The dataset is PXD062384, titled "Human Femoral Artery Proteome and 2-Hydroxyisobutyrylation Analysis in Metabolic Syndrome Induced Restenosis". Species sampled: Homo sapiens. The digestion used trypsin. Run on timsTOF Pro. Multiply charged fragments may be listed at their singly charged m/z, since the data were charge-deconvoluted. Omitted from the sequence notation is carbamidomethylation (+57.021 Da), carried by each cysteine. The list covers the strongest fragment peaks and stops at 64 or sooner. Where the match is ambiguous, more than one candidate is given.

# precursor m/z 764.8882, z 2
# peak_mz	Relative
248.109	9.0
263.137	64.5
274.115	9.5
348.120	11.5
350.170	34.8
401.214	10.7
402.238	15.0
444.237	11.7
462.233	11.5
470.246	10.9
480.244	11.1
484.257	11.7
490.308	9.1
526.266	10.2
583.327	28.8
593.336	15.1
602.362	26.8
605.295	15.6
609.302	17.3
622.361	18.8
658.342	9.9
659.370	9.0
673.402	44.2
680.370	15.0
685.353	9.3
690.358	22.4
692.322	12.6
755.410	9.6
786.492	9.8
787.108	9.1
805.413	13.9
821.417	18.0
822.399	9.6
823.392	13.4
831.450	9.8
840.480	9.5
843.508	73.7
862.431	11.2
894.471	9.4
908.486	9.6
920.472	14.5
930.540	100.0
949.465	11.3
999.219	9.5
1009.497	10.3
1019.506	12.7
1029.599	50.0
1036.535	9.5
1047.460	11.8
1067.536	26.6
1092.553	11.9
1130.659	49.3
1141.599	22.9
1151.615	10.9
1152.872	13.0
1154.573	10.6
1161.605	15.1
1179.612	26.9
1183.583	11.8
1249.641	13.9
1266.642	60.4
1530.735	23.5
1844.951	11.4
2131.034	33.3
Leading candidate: LGFGSFVDKDISPF, confident, 99%
Modified residues: none | Elemental formula: C73H105N15O21 | Calculated mass: 1527.7609 Da | Cleavages seen: 7 of 13 | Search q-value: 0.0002
Assigned peaks:
y2 263.137
y3 350.170
y7 821.417
y8 920.472
y9 1067.536
y10 1154.573
b5 462.233
b6 609.302
b8 823.392
b11 1179.612
b12 1266.642
b7-H2O 690.358
b11-H2O 1161.605
a11 1151.615